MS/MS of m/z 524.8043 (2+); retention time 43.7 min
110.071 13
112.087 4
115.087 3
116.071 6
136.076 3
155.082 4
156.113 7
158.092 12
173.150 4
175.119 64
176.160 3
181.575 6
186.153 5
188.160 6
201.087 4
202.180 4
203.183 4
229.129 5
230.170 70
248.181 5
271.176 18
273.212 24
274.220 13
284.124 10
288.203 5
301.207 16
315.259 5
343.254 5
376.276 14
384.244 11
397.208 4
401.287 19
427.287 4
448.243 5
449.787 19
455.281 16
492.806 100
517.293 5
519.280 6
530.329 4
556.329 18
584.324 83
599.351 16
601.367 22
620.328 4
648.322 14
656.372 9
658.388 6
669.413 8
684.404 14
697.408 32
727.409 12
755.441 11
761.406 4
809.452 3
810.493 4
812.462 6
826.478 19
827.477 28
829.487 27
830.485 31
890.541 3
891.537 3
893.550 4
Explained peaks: y1 +R = 175.119 | y2 +L = 288.203 | y3 +I = 401.287 | y4 +E = 530.329 | y5 +A = 601.367 | b1 +[+229.1629]-A = 301.207 | b2 +M[+15.9949] = 448.243 | b3 +A = 519.280 | b4 +E = 648.322 | b5 +I = 761.406 | y1-NH3 = 158.092 | y2-NH3 = 271.176 | y6-CH4SO = 684.404 | b2-CH4SO = 384.244 | b3-CH4SO = 455.281 | b4-CH4SO = 584.324 | b5-CH4SO = 697.408 | b6-CH4SO = 810.493 | a1 = 273.212 | a4 = 620.328 | parent-CH4SO 2+ = 492.806 | imm(R-NH3) = 112.087 | whole tag = 230.170
ID: [+229.1629]-AM[+15.9949]AEILR
How sure: 0.99
Other contenders: n/a
PTMs: a TMT 6/10/11-plex tag on the N-terminus and oxidation on M2; Elemental formula: C42[13C]4H82N11[15N]O13S; Calculated monoisotopic mass: 1047.5950 Da; Matched intensity: 60%; Bonds covered: 6 of 6; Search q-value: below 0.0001; Order taken from the database: none

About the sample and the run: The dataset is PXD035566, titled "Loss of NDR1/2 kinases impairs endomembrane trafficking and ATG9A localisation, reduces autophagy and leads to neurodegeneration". Source organism: Mus musculus. Sample details: strain: C57BL/6J background; material: hippocampus; time: postnatal day 20; extract: total proteome (phospho-enrichment flow-through), high-pH reversed-phase fraction; tmt mix: 5 control and 5 Ndr1/2 double knockout hippocampi; fraction: high-pH fraction 4. Cleaved with trypsin. Mass spectrometer Orbitrap Eclipse, fragmentation HCD.